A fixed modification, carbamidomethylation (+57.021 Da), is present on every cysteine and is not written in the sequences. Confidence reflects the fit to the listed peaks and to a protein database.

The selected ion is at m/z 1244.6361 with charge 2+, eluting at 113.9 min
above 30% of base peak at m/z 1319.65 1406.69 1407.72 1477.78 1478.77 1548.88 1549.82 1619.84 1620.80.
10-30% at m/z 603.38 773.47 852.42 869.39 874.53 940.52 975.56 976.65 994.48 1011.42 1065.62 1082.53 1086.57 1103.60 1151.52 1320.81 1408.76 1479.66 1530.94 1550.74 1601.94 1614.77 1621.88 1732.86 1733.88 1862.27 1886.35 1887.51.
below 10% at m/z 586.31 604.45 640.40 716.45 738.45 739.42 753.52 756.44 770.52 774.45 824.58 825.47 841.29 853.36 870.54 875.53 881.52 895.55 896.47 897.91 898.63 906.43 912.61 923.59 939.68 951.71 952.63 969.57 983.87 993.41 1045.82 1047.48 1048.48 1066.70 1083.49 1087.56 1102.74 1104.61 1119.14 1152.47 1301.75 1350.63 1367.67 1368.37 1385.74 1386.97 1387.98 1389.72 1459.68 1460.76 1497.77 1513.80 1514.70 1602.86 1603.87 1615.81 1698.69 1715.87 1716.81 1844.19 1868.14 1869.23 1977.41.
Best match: VADLNNEIAAASSEQTTGIQQISK
Assignment confidence: 0.99
Lower-ranked matches: none close
Modifications: none | Calculated monoisotopic mass: 2487.2453 Da | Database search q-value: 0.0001 | From protein: Chemotaxis protein (B9G79_09725, A0A1Z3N8P6) | Neutral mass: 2487.258 Da | Residues the ladder does not order: V1-E7, S13-E14, Q20-K24
Assignments: y5-NH3 = 586.31, y5 = 603.38, y5+i = 604.45, y6 = 716.45, b7-H2O = 738.45, b7-NH3 or y14^2 = 739.42, b7 or y7-NH3 = 756.44, y7 = 773.47, y7+i = 774.45, b8-NH3 = 852.42, b8-NH3+i = 853.36, b8 = 869.39, b8+i = 870.54, y8 = 874.53, y8+i = 875.53, a9 = 912.61, b9-NH3 = 923.59, b9 = 940.52, y9 = 975.56, y9+i = 976.65, b10-NH3 = 994.48, b10 = 1011.42, b11-NH3 = 1065.62, b11-NH3+i = 1066.70, b11 = 1082.53, b11+i = 1083.49, y10-NH3 = 1086.57, y10-NH3+i = 1087.56, y10 = 1103.60, y10+i = 1104.61, b12-H2O = 1151.52, b12-H2O+i = 1152.47, y12-H2O = 1301.75, y12 = 1319.65, y12+i = 1320.81, b14-H2O = 1367.67, b14 = 1385.74, y13-NH3 = 1389.72, y13 = 1406.69, y13+i = 1407.72, y14-H2O = 1459.68, y14 = 1477.78, y14+i = 1478.77, b15 = 1513.80, y15 = 1548.88, y15+i = 1549.82, b16 = 1614.77, b16+i = 1615.81, y16 = 1619.84, y16+i = 1620.80, y17 = 1732.86, y17+i = 1733.88

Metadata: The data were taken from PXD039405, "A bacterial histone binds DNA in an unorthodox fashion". Recorded for this sample: organism: Bdellovibrio bacteriovorus; material: cells; extract: sucrose gradient top fraction (soluble cytosolic proteins); method: LTQ Orbitrap Velos, CID, 120 min stepped gradient. Proteolytic enzyme: trypsin. Fragmentation | CID. Fragment masses are of low resolution, good to about 0.5 m/z.